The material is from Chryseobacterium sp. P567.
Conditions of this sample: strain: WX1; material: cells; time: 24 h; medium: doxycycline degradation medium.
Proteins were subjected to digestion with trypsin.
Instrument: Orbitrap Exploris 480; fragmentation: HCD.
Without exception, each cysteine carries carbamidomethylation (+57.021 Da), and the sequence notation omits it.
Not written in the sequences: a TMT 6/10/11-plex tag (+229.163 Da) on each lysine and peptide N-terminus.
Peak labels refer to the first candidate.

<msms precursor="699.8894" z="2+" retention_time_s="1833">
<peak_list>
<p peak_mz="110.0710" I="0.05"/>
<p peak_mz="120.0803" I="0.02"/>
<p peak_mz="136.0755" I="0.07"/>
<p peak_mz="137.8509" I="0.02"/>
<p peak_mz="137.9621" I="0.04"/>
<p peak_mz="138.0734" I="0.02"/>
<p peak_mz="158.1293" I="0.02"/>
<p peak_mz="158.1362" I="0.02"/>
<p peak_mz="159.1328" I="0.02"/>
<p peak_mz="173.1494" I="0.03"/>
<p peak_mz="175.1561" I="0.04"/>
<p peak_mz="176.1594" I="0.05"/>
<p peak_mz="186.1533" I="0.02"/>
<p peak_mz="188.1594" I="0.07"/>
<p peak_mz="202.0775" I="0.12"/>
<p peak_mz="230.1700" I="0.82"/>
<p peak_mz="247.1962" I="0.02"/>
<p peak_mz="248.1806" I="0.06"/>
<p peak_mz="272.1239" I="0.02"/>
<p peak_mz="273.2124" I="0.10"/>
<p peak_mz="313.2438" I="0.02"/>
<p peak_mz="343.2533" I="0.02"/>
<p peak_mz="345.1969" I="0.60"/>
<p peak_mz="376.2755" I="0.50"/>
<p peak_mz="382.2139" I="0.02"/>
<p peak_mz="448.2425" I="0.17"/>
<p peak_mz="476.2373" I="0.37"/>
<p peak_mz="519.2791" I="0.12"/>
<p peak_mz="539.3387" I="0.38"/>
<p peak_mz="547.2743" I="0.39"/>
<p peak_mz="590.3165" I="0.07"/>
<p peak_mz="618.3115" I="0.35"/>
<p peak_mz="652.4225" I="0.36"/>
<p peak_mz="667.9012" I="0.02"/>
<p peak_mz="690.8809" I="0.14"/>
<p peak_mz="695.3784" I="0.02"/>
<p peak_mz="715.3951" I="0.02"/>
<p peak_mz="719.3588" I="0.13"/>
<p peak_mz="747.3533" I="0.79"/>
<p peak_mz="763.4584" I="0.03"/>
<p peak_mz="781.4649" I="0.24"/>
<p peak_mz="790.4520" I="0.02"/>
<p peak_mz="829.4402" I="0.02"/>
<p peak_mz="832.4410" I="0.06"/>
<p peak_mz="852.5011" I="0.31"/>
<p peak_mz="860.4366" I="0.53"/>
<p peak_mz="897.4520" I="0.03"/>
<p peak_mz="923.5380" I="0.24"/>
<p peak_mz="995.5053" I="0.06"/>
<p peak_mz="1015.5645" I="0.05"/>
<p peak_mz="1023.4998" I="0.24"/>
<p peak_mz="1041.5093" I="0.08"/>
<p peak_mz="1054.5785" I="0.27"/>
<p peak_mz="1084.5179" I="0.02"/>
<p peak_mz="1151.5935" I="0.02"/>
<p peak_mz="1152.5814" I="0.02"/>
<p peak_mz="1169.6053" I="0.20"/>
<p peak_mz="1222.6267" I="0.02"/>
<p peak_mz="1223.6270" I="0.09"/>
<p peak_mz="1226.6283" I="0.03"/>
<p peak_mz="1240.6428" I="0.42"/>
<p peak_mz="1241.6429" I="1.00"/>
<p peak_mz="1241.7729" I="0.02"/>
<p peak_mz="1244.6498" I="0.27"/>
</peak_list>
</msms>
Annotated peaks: 136.0755 [imm. Y], 230.1700 [whole tag], 272.1239 [int(AAE)], 345.1969 [b1], 376.2755 [y1], 448.2425 [a2], 476.2373 [b2], 519.2791 [a3], 539.3387 [y2], 547.2743 [b3], 590.3165 [a4], 618.3115 [b4], 652.4225 [y3], 690.8809 [p-H2O++], 719.3588 [a5], 747.3533 [b5], 763.4584 [y4-H2O], 781.4649 [y4], 832.4410 [a6], 852.5011 [y5], 860.4366 [b6], 923.5380 [y6], 995.5053 [a7], 1023.4998 [b7], 1054.5785 [y7]
Candidate peptides:
1) DMAAELYK 99%
Modified residues: only the fixed ones; Chemical formula: C57[13C]8H105N11[15N]2O18S; Calculated monoisotopic mass: 1397.7630 Da; Precursor mass error: +0.9 ppm; Explained intensity: 70%; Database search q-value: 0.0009; Neutral mass: 1397.764 Da; Order not fixed by the main ion series: none